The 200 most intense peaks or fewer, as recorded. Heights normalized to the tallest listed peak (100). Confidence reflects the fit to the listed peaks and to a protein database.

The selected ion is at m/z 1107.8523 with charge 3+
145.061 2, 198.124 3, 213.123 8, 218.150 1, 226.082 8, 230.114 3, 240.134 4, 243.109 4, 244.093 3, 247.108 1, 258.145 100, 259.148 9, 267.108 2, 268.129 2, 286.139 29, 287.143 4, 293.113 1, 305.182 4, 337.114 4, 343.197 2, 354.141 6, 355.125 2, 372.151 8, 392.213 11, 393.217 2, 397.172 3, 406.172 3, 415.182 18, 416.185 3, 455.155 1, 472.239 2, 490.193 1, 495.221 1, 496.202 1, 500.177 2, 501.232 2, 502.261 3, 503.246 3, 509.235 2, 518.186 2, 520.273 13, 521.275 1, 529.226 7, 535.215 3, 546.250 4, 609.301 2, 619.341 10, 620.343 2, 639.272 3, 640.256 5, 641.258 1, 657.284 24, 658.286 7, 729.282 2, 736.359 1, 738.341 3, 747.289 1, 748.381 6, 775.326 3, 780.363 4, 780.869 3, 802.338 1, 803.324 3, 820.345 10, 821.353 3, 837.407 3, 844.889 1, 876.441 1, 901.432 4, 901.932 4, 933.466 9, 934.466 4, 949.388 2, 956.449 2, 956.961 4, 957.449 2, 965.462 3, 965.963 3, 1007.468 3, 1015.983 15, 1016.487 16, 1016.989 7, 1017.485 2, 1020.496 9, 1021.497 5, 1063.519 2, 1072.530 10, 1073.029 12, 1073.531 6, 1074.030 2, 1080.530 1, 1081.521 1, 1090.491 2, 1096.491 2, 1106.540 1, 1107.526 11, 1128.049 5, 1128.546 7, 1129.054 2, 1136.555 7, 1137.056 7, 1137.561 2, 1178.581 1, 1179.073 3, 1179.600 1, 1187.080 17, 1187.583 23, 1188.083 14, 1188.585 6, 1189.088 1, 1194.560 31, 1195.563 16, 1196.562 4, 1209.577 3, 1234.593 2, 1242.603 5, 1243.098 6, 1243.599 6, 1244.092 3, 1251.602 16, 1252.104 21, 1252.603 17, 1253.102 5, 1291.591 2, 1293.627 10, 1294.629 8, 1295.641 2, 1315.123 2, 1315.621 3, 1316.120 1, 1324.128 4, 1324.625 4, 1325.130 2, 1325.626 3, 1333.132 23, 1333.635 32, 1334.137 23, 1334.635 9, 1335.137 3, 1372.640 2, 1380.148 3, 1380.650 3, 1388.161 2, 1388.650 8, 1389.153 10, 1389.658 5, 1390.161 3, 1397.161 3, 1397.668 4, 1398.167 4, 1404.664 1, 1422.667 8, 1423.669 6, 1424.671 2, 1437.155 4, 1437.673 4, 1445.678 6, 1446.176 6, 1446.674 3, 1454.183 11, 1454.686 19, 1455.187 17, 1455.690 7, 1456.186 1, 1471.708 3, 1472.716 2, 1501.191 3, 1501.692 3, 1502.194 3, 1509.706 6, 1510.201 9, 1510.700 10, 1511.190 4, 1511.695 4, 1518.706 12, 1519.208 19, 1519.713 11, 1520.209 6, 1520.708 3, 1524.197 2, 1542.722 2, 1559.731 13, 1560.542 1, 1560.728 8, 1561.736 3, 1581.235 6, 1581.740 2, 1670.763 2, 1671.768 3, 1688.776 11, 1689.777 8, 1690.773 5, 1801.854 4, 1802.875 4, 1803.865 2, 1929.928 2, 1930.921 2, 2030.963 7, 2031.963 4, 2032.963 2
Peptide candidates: {"(cam)-DIENQYETQITQIEHEVSSSGQEVQSSAK": "65%", "D(cam)IENQYETQITQIEHEVSSSGQEVQSSAK": "5%"}
The peaks do not settle the modification site.
Peak identities (best match): a1 at 145.061; y2 at 218.150; int. EN-H2O at 226.082; int. TQ at 230.114; int. NQ at 243.109; int. EN at 244.093; a2 at 258.145; a2 M+1 at 259.148; int. EH at 267.108; b2-H2O at 268.129; b2 at 286.139; b2 M+1 at 287.143; int. YE at 293.113; y3 at 305.182; int. TQI at 343.197; int. ENQ-H2O at 354.141; int. ENQ at 372.151; y4 at 392.213; y4 M+1 at 393.217; b3-H2O at 397.172; int. NQY at 406.172; b3 at 415.182; b3 M+1 at 416.185; int. ETQI at 472.239; int. EHEV at 495.221; a4 at 501.232; y5-H2O at 502.261; y5-NH3 at 503.246; int. IEHE at 509.235; y5 at 520.273; y5 M+1 at 521.275; b4 at 529.226; int. ENQY at 535.215; y6 at 619.341; y6 M+1 at 620.343; b5-H2O at 639.272; b5-NH3 at 640.256; b5-NH3 M+1 at 641.258; b5 at 657.284; b5 M+1 at 658.286; y7 at 748.381; y15 2+ at 780.363; y15 2+ M+1 at 780.869; b6-H2O at 802.338; b6-NH3 at 803.324; b6 at 820.345; b6 M+1 at 821.353; y16 2+ at 844.889; y8 at 876.441; y17 2+ at 901.432; y17 2+ M+1 at 901.932; y9 at 933.466; y9 M+1 at 934.466; b7 at 949.388; y18-H2O 2+ at 956.449; y18 2+ at 965.462; y18 2+ M+1 at 965.963; y19-NH3 2+ at 1007.468; y19 2+ at 1015.983; y19 2+ M+1 at 1016.487; y19 2+ M+2 at 1016.989; y19 2+ M+3 at 1017.485; y10 at 1020.496; y10 M+1 at 1021.497; y20-H2O 2+ at 1063.519; y20 2+ at 1072.530; y20 2+ M+1 at 1073.029; y20 2+ M+2 at 1073.531; y20 2+ M+3 at 1074.030; y11-NH3 at 1090.491; y21-NH3 2+ at 1128.049; y21-NH3 2+ M+1 at 1128.546; y21-NH3 2+ M+2 at 1129.054; y21 2+ at 1136.555; y21 2+ M+1 at 1137.056; y21 2+ M+2 at 1137.561; y22 2+ at 1187.080; y22 2+ M+1 at 1187.583; y22 2+ M+2 at 1188.083; y22 2+ M+3 at 1188.585; y12 at 1194.560; y12 M+1 at 1195.563; y12 M+2 at 1196.562; y23-H2O 2+ at 1242.603; y23-H2O 2+ M+1 at 1243.098; y23-H2O 2+ M+2 at 1243.599; y23-H2O 2+ M+3 at 1244.092; y23 2+ at 1251.602; y23 2+ M+1 at 1252.104; y23 2+ M+2 at 1252.603; y23 2+ M+3 at 1253.102; b10 at 1291.591; y13 at 1293.627; y13 M+1 at 1294.629; y13 M+2 at 1295.641; y24-H2O 2+ at 1324.128; y24-H2O 2+ M+1 at 1324.625; y24-H2O 2+ M+2 at 1325.130; y24-H2O 2+ M+3 at 1325.626; y24 2+ at 1333.132; y24 2+ M+1 at 1333.635; y24 2+ M+2 at 1334.137; y24 2+ M+3 at 1334.635; y25-H2O 2+ at 1388.161; y25-NH3 2+ at 1388.650; y25-NH3 2+ M+1 at 1389.153; y25-NH3 2+ M+2 at 1389.658; y25-NH3 2+ M+3 at 1390.161; y25 2+ at 1397.161; y25 2+ M+1 at 1397.668; y25 2+ M+2 at 1398.167; y14-H2O at 1404.664; y14 at 1422.667; y14 M+1 at 1423.669; y14 M+2 at 1424.671; y26-NH3 2+ at 1445.678; y26-NH3 2+ M+1 at 1446.176; y26-NH3 2+ M+2 at 1446.674; y26 2+ at 1454.183; y26 2+ M+1 at 1454.686; y26 2+ M+2 at 1455.187; y26 2+ M+3 at 1455.690; y27-H2O 2+ at 1509.706; y27-H2O 2+ M+1 at 1510.201; y27-H2O 2+ M+2 at 1510.700; y27-H2O 2+ M+3 at 1511.190; y27 2+ at 1518.706; y27 2+ M+1 at 1519.208; y27 2+ M+2 at 1519.713; y27 2+ M+3 at 1520.209; y15 at 1559.731; y15 M+1 at 1560.728; y15 M+2 at 1561.736; y16-H2O at 1670.763; y16-H2O M+1 at 1671.768; y16 at 1688.776; y16 M+1 at 1689.777; y16 M+2 at 1690.773; y17 at 1801.854; y18 at 1929.928; y18 M+1 at 1930.921; y19 at 2030.963; y19 M+1 at 2031.963; y19 M+2 at 2032.963

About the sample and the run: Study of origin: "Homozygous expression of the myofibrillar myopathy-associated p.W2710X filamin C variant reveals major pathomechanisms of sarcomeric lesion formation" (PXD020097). The material is from Mus musculus. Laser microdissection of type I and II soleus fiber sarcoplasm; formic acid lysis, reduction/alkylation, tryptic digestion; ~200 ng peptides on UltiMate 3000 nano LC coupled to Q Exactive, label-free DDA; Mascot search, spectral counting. Sample details: material: soleus muscle fiber sarcoplasm, laser-microdissected; extract: tryptic digest. Cleavage enzyme: trypsin. Instrument | Q Exactive.